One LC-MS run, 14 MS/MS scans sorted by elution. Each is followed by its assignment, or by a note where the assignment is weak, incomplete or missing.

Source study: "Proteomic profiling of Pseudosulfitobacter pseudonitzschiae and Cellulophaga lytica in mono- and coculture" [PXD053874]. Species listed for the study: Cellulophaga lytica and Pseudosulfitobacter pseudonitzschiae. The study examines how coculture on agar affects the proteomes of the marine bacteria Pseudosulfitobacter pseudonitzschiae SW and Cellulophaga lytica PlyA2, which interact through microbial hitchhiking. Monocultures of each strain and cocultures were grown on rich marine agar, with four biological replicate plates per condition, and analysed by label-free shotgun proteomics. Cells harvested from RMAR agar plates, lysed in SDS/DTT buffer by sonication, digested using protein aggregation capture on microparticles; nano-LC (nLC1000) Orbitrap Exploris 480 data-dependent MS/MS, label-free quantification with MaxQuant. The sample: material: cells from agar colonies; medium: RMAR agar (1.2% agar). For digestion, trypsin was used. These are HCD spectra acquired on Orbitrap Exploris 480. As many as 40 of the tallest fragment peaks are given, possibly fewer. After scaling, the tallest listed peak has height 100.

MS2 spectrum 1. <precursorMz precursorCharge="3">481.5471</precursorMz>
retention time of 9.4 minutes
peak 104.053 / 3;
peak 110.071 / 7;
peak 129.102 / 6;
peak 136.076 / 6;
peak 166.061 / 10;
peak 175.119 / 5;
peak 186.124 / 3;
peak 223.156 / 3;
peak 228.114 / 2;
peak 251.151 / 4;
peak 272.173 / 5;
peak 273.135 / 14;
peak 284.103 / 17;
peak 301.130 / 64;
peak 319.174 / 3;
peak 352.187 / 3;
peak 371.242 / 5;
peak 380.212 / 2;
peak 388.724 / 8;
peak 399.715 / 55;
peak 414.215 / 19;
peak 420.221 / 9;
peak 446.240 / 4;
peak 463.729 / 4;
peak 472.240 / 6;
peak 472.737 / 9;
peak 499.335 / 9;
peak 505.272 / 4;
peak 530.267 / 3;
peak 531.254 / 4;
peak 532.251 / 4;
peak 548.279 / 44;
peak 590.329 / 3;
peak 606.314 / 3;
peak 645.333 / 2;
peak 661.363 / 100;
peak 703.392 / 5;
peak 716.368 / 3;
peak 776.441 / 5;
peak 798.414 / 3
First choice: GHQGYVGEDGMHR
Match probability: 0.60
Fragment annotation:
y1 +R: 175.119
imm. M: 104.053
imm. H: 110.071
imm. Y: 136.076
Probable second peptide in the scan: YHIQTSGR/2 at m/z 481.25, with b2 301.130, y3 319.174, b3 414.215, y4 420.221, y5 548.279, y6 661.363

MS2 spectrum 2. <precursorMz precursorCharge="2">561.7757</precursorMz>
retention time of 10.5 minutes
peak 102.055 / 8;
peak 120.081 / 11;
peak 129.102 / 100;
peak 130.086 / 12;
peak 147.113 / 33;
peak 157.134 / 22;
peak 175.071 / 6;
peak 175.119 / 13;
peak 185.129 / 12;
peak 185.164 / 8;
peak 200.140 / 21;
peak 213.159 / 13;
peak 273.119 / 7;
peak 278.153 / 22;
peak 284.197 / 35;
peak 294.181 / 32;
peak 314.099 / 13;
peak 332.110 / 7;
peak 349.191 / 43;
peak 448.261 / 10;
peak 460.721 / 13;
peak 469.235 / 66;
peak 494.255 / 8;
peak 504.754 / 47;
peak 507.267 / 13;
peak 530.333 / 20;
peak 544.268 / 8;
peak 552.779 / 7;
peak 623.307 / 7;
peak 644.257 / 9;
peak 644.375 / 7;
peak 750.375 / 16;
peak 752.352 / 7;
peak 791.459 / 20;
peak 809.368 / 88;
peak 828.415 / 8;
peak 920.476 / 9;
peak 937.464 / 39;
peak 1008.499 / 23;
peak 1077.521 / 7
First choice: DSEFNPTGKK
Match probability: 0.90
Fragment annotation:
y1 +K: 147.113
y5: 530.333
y6 +N: 644.375
y8 +EF: 920.476
b3 +DSE: 332.110
y1-H2O: 129.102
y1-NH3: 130.086
b3-H2O: 314.099
a2: 175.071
prec-H2O 2+: 552.779
imm. E: 102.055
imm. F: 120.081
Probable second peptide in the scan: IAKGEEAEFK/2 at m/z 561.29, with b2 185.129, y2 294.181, y5 623.307, y6 752.352, y7 809.368, b8 828.415, y8 937.464, y9 1008.499

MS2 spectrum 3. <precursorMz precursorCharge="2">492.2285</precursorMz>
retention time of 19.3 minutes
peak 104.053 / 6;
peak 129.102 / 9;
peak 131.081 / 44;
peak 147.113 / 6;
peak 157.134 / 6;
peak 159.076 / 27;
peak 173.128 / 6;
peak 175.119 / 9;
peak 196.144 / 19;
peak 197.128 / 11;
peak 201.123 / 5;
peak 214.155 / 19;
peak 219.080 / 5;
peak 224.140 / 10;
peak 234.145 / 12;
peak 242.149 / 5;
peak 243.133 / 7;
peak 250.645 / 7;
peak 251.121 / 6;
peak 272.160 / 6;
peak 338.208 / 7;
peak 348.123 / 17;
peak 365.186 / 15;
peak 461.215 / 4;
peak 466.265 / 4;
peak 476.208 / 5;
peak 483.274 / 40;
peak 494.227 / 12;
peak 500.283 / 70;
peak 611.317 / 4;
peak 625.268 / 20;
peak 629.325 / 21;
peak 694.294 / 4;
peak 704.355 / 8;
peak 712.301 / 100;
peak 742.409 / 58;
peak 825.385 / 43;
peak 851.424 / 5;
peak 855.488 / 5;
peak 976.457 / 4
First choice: SAISMEMSK
Match probability: 0.90
Fragment annotation:
y1 +K: 147.113
y2 +S: 234.145
y3 +M: 365.186
y4 +E: 494.227
y5 +M: 625.268
y6 +S: 712.301
y7 +I: 825.385
b2 +SA: 159.076
b3 +I: 272.160
y1-H2O: 129.102
y6-H2O: 694.294
a2: 131.081
internal IS-CO: 173.128
internal IS: 201.123
internal SM: 219.080
internal SME: 348.123
imm. M: 104.053
Probable second peptide in the scan: QILEPVER/2 at m/z 492.28, with y1 175.119, b2 242.149, y4 500.283, y5 629.325, y6 742.409, y7 855.488

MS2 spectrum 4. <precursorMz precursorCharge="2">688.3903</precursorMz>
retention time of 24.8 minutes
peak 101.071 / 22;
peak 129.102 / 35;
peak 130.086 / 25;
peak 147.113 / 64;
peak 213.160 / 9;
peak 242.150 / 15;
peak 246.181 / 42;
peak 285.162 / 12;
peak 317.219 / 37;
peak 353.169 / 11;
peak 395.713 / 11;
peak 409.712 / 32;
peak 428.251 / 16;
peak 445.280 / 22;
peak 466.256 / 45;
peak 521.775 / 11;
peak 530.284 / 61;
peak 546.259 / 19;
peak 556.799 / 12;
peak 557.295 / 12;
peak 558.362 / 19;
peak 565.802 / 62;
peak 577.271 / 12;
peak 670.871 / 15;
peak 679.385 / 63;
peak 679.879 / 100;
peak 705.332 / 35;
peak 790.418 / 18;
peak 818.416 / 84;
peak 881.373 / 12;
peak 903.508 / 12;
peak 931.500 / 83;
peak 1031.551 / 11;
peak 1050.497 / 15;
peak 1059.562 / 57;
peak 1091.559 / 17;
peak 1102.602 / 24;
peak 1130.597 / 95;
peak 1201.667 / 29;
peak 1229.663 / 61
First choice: QRYEQILQAVK
Match probability: 0.99
Fragment annotation:
y1 +K: 147.113
y2 +V: 246.181
y3 +A: 317.219
y4 +Q: 445.280
y5 +L: 558.362
b4: 577.271
b5 +Q: 705.332
b5 2+: 353.169
b6 +I: 818.416
b6 2+: 409.712
b7 +L: 931.500
b7 2+: 466.256
b8 +Q: 1059.562
b8 2+: 530.284
b9 +A: 1130.597
b9 2+: 565.802
b10 +V: 1229.663
y1-H2O: 129.102
y1-NH3: 130.086
y4-NH3: 428.251
b8-NH3 2+: 521.775
b9-H2O 2+: 556.799
a1: 101.071
a6: 790.418
a7: 903.508
a9: 1102.602
a10: 1201.667
prec-H2O 2+: 679.385
prec-NH3 2+: 679.879
internal QI: 242.150

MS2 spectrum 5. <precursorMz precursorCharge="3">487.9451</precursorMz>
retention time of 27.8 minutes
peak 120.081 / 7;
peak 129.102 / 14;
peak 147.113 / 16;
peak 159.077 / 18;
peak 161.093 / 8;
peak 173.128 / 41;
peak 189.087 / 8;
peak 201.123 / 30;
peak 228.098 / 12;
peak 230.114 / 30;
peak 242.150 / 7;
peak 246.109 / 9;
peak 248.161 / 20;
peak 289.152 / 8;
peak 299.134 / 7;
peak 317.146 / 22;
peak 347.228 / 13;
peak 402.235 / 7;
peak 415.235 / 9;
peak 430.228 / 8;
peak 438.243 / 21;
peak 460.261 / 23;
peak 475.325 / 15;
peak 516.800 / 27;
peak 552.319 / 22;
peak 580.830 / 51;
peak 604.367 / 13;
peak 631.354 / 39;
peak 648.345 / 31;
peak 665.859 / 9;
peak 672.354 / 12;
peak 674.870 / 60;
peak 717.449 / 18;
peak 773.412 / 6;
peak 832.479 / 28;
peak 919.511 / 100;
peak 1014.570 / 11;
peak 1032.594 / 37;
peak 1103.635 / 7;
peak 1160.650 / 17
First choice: ISTGALSDLEKVTK
Match probability: 0.99
Fragment annotation:
y1 +K: 147.113
y2 +T: 248.161
y3 +V: 347.228
y4 +K: 475.325
y5 +E: 604.367
y6 +L: 717.449
y7 +D: 832.479
y8 +S: 919.511
y8 2+: 460.261
y9 +L: 1032.594
y9 2+: 516.800
y10 +A: 1103.635
y10 2+: 552.319
y11 +G: 1160.650
y11 2+: 580.830
y12 2+ +T: 631.354
y13 2+ +S: 674.870
b2 +IS: 201.123
b5 +TGA: 430.228
y1-H2O: 129.102
y13-H2O 2+: 665.859
a2: 173.128
a5: 402.235
internal TG: 159.077
internal ST-CO: 161.093
internal ST: 189.087
internal STG-H2O: 228.098
internal TGA: 230.114
internal GAL: 242.150
internal STG: 246.109
internal STGA: 317.146

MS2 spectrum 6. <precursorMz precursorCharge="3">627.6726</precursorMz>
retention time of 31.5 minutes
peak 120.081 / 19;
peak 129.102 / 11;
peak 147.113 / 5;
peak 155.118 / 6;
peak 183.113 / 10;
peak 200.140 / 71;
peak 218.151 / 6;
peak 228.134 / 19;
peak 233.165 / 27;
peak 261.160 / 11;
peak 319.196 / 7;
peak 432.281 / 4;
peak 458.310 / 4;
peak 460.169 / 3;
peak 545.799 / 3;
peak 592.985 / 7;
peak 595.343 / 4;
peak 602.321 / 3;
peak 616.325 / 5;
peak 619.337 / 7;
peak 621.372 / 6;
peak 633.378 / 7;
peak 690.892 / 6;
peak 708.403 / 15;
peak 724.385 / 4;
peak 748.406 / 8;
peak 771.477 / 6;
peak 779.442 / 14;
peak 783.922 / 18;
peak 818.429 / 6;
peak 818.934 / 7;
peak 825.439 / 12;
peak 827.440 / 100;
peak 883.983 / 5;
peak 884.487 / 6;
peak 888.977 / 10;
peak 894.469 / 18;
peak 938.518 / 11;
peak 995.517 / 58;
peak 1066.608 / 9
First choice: NLSADDAKKLTEYLTAK
Match probability: 0.99
Fragment annotation:
y1 +K: 147.113
y2 +A: 218.151
y3 +T: 319.196
y4 +L: 432.281
y5 +Y: 595.343
y6 +E: 724.385
y7 +T: 825.439
y8 +L: 938.518
y9 +K: 1066.608
y11 2+ +AK: 633.378
y12 2+ +D: 690.892
y13 2+ +D: 748.406
y14 2+ +A: 783.922
y15 2+ +S: 827.440
y16 2+ +L: 883.983
b2 +NL: 228.134
y1-H2O: 129.102
y15-H2O 2+: 818.429
y15-NH3 2+: 818.934
a2: 200.140
y16 2+ iso1: 884.487
Probable second peptide in the scan: FLTDASYVALR/2 at m/z 628.34, with b2 261.160, y4 458.310, y5 621.372, y6 708.403, y7 779.442, y8 894.469, y9 995.517

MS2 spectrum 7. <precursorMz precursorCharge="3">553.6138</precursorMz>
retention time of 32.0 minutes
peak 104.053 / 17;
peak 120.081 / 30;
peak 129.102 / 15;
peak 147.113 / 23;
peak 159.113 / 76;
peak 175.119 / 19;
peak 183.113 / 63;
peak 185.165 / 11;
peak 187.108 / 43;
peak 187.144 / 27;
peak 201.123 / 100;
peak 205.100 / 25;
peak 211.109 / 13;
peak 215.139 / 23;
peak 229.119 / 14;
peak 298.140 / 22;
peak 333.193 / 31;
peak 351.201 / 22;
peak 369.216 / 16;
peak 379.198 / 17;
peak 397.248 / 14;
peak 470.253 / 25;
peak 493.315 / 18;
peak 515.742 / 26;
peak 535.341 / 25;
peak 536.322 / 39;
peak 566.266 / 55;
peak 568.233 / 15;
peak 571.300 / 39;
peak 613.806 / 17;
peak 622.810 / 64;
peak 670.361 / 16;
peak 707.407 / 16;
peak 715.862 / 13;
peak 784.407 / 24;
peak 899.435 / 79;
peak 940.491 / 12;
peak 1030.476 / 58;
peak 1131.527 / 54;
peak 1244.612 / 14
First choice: EVSVLTMDNVTHWK
Match probability: 0.99
Fragment annotation:
y1 +K: 147.113
y2 +W: 333.193
y3 +H: 470.253
y4 +T: 571.300
y5 +V: 670.361
y6 +N: 784.407
y7 +D: 899.435
y8 +M: 1030.476
y8 2+: 515.742
y9 +T: 1131.527
y9 2+: 566.266
y10 +L: 1244.612
y10 2+: 622.810
y12 2+ +SV: 715.862
b2 +EV: 229.119
y1-H2O: 129.102
y10-H2O 2+: 613.806
b2-H2O: 211.109
b3-H2O: 298.140
a2: 201.123
internal VS-CO: 159.113
internal VS: 187.108
internal LT-CO: 187.144
internal LT: 215.139
imm. M: 104.053

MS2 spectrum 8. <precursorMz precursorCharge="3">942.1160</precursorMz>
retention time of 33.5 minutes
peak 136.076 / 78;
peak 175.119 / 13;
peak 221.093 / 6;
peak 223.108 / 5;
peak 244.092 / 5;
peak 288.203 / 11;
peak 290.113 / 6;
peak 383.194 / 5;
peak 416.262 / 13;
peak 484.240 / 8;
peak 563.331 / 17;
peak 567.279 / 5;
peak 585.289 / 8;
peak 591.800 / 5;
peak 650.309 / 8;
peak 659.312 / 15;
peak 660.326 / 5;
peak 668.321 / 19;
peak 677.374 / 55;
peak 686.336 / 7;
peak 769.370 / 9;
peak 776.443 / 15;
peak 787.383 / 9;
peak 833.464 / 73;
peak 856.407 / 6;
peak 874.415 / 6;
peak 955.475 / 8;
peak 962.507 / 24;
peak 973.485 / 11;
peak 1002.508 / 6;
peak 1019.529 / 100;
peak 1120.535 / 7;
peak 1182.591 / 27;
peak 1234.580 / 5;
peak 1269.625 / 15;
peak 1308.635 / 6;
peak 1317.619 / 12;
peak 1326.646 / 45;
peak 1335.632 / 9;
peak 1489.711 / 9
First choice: LGTETTTTSVENTYGSYGEGVNFQLR
Match probability: 0.99
Fragment annotation:
y1 +R: 175.119
y2 +L: 288.203
y3 +Q: 416.262
y4 +F: 563.331
y5 +N: 677.374
y6 +V: 776.443
y7 +G: 833.464
y8 +E: 962.507
y9 +G: 1019.529
y10 +Y: 1182.591
y10 2+: 591.800
y11 +S: 1269.625
y12 +G: 1326.646
y13 +Y: 1489.711
b11: 1120.535
b12 +N: 1234.580
b13 +T: 1335.632
y9-NH3: 1002.508
y12-H2O: 1308.635
b4-H2O: 383.194
b5-H2O: 484.240
b6-H2O: 585.289
b7-H2O: 686.336
b8-H2O: 787.383
b9-H2O: 874.415
b10-H2O: 973.485
b13-H2O: 1317.619
internal YG: 221.093
internal EN: 244.092
imm. Y: 136.076

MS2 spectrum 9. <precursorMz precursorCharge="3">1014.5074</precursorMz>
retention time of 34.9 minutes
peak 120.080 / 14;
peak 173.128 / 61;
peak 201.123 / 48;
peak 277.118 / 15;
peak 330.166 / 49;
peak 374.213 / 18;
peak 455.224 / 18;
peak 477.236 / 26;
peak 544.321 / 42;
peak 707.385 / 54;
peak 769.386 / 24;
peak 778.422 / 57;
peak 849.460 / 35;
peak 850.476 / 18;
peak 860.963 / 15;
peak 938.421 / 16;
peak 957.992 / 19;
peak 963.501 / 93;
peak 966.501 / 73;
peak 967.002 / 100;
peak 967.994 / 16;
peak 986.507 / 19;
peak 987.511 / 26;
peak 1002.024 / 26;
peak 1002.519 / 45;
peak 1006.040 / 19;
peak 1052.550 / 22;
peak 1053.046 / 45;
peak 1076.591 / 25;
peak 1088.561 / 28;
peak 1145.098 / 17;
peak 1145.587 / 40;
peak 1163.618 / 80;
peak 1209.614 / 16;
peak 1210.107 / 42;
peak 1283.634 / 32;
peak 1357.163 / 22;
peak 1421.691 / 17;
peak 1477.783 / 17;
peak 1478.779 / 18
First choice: SIEFFENATAPDNKSNISINAAYGIQAR
Match probability: 0.99
Fragment annotation:
y3 +QAR: 374.213
y5 +GI: 544.321
y6 +Y: 707.385
y7 +A: 778.422
y8 +A: 849.460
y9 +N: 963.501
y10 +I: 1076.591
y11 +S: 1163.618
y14 +SNI: 1477.783
y18 2+: 966.501
y19 2+ +A: 1002.024
y20 2+ +T: 1052.550
y23 2+ +ENA: 1209.614
b2 +SI: 201.123
b3 +E: 330.166
b4 +F: 477.236
b8: 938.421
y18-NH3 2+: 957.992
a2: 173.128
internal EF: 277.118
internal PDNK: 455.224
imm. F: 120.080
y18 2+ iso1: 967.002
y19 2+ iso1: 1002.519
y20 2+ iso1: 1053.046
y23 2+ iso1: 1210.107
y14 iso1: 1478.779

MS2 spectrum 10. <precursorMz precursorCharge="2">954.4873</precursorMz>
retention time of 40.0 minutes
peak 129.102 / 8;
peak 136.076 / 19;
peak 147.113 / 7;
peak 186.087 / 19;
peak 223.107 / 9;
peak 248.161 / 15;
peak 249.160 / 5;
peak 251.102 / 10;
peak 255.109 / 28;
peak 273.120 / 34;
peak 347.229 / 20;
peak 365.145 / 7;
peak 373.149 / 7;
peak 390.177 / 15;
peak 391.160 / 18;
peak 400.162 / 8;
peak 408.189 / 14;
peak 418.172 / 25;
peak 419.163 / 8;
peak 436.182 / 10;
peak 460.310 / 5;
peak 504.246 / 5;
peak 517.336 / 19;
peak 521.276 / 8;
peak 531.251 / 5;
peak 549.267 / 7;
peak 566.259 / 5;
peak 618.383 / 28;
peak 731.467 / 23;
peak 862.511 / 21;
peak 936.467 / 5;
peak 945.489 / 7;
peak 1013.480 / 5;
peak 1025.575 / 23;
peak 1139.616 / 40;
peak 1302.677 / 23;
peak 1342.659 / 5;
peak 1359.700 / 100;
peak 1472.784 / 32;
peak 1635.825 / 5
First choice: ANSYLGYNYMLTGIVTK
Match probability: 0.99
Fragment annotation:
y1 +K: 147.113
y2 +T: 248.161
y3 +V: 347.229
y4 +I: 460.310
y5 +G: 517.336
y6 +T: 618.383
y7 +L: 731.467
y8 +M: 862.511
y9 +Y: 1025.575
y10 +N: 1139.616
y11 +Y: 1302.677
y12 +G: 1359.700
y13 +L: 1472.784
b2 +AN: 186.087
b3 +S: 273.120
b4 +Y: 436.182
b5 +L: 549.267
y1-H2O: 129.102
b3-H2O: 255.109
b4-H2O: 418.172
a4: 408.189
a5: 521.276
internal SY-CO: 223.107
internal SY: 251.102
internal NSY: 365.145
imm. Y: 136.076

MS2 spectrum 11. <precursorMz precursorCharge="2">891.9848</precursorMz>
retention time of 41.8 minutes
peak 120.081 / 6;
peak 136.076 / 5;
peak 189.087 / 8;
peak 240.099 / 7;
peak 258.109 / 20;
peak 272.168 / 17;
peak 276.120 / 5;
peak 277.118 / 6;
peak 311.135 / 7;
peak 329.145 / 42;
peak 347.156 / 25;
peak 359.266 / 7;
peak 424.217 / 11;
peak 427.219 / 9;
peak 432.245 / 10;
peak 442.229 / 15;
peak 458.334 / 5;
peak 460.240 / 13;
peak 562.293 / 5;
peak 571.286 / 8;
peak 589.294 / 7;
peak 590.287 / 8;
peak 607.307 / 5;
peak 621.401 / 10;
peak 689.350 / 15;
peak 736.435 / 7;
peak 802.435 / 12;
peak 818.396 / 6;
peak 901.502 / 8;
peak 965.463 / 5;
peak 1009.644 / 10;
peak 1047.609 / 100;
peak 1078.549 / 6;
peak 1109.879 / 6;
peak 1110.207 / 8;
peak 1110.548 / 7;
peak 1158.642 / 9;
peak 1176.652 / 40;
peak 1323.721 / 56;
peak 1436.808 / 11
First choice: STSALFEPTLDYVIVK
Match probability: 0.99
Fragment annotation:
y3 +IVK: 359.266
y4 +V: 458.334
y5 +Y: 621.401
y9: 1047.609
y10 +E: 1176.652
y11 +F: 1323.721
y12 +L: 1436.808
b2 +ST: 189.087
b3 +S: 276.120
b4 +A: 347.156
b5 +L: 460.240
b6 +F: 607.307
y10-H2O: 1158.642
b3-H2O: 258.109
b4-H2O: 329.145
b5-H2O: 442.229
b6-H2O: 589.294
a5: 432.245
internal FE: 277.118
internal PTLD: 427.219
internal PTLDY: 590.287
internal PTLDYV: 689.350
imm. F: 120.081
imm. Y: 136.076

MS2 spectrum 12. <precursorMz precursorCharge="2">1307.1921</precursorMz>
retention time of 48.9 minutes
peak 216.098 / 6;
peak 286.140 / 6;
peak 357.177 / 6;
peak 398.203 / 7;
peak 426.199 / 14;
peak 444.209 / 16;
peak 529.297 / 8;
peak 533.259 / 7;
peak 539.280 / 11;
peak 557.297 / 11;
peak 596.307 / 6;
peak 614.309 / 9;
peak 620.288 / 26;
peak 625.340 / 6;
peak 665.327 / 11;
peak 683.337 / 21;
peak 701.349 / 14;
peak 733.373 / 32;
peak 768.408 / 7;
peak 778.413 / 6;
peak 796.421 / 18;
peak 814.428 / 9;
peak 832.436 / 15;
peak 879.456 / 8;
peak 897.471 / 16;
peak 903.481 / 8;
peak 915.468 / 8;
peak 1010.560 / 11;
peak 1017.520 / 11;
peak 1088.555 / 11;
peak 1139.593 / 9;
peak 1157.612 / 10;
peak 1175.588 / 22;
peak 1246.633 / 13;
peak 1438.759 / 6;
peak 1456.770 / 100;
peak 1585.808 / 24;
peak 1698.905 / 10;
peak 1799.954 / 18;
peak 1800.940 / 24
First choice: SAGLDLGSITLEPLASANAVLSQEEK
Match probability: 0.99
Fragment annotation:
y4: 533.259
y5 +S: 620.288
y6 +L: 733.373
y7 +V: 832.436
y8 +A: 903.481
y9 +N: 1017.520
y10 +A: 1088.555
y11 +S: 1175.588
y12 +A: 1246.633
y14 +PL: 1456.770
y15 +E: 1585.808
y16 +L: 1698.905
y17 +T: 1799.954
b3 +SAG: 216.098
b5 +LD: 444.209
b6 +L: 557.297
b7 +G: 614.309
b8 +S: 701.349
b9 +I: 814.428
b10 +T: 915.468
b12 +LE: 1157.612
b15 +PLA: 1438.759
b5-H2O: 426.199
b6-H2O: 539.280
b7-H2O: 596.307
b8-H2O: 683.337
b9-H2O: 796.421
b10-H2O: 897.471
b11-H2O: 1010.560
b12-H2O: 1139.593
a6: 529.297
internal GLD: 286.140
internal AGLD: 357.177

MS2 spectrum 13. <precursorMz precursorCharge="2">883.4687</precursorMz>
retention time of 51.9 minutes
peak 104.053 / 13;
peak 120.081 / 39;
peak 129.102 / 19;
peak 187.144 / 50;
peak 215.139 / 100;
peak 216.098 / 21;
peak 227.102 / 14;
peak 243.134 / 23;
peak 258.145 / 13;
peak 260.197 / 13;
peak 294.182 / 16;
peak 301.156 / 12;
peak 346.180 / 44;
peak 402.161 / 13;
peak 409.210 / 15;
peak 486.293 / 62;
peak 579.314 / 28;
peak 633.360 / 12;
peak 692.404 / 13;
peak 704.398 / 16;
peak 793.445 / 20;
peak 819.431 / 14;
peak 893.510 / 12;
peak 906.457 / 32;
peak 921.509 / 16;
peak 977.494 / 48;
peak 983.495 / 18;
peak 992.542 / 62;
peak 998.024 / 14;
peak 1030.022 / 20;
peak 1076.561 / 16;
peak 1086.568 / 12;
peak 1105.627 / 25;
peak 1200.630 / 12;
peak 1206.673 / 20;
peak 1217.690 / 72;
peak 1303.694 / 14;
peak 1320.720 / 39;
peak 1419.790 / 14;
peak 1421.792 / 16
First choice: NTEGFPNILTIIYDR
Match probability: 0.90
Fragment annotation:
y7: 893.510
y10 +PNI: 1217.690
y12 +GF: 1421.792
b2 +NT: 216.098
b4 +EG: 402.161
b11: 1200.630
imm. F: 120.081

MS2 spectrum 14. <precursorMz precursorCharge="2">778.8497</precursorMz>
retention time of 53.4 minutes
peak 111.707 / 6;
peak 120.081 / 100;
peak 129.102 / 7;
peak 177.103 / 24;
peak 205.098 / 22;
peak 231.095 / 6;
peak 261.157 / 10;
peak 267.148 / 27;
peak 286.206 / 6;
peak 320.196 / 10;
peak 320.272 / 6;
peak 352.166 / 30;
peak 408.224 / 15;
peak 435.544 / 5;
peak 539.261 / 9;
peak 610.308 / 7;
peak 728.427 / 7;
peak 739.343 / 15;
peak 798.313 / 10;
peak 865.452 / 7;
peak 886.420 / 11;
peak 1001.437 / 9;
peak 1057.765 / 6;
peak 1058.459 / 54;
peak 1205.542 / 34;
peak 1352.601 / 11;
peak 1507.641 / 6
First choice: GFFFGDFEAMFNK
Match probability: 0.99
Fragment annotation:
y2 +NK: 261.157
y3 +F: 408.224
y4 +M: 539.261
y5 +A: 610.308
y6 +E: 739.343
y7 +F: 886.420
y8 +D: 1001.437
y9 +G: 1058.459
y10 +F: 1205.542
y11 +F: 1352.601
b2 +GF: 205.098
b3 +F: 352.166
y1-H2O: 129.102
a2: 177.103
imm. F: 120.081